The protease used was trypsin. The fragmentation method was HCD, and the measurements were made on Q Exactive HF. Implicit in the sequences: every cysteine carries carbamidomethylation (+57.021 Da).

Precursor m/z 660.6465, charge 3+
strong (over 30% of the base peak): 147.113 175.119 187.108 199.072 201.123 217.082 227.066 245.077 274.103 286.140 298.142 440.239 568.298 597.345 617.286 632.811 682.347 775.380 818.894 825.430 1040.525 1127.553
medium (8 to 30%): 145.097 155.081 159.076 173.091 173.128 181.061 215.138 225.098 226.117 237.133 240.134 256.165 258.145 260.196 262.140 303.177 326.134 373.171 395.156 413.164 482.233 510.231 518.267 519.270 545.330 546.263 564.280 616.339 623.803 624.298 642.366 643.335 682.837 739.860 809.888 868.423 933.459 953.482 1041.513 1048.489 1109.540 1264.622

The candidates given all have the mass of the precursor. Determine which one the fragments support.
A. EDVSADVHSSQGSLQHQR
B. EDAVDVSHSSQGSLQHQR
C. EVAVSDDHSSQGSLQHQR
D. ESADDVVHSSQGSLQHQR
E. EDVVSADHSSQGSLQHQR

Choose A, EDVSADVHSSQGSLQHQR. b and y ion matches: 17 for A, 13 for B, 11 for C, 13 for D and 14 for E.

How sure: very strong, 99%
Fragment matches:
- internal SA, 159.08
- internal SL-CO, 173.13
- y_1, 175.12
- internal VS, 187.11
- internal SL, 201.12
- a_2, 217.08
- internal HS, 225.10
- b_2-H2O, 227.07
- internal VH, 237.13
- internal VSA-H2O, 240.13
- b_2, 245.08
- internal VSA, 258.15
- internal SAD, 274.10
- internal ADV, 286.14
- y_2, 303.18
- b_3-H2O, 326.13
- internal DVSA, 373.17
- b_4-H2O, 413.16
- y_3, 440.24
- y_15+++, 546.26
- y_10++, 564.28
- y_4, 568.30
- y_11-H2O++, 623.80
- y_11-NH3++, 624.30
- y_11++, 632.81
- y_12++, 682.35
- y_13++, 739.86
- y_14++, 775.38
- y_15-H2O++, 809.89
- y_15++, 818.89
- y_7, 825.43
- y_16++, 868.42
- y_8, 953.48
- y_9, 1040.53
- y_10-H2O, 1109.54
- y_10, 1127.55
- y_11, 1264.62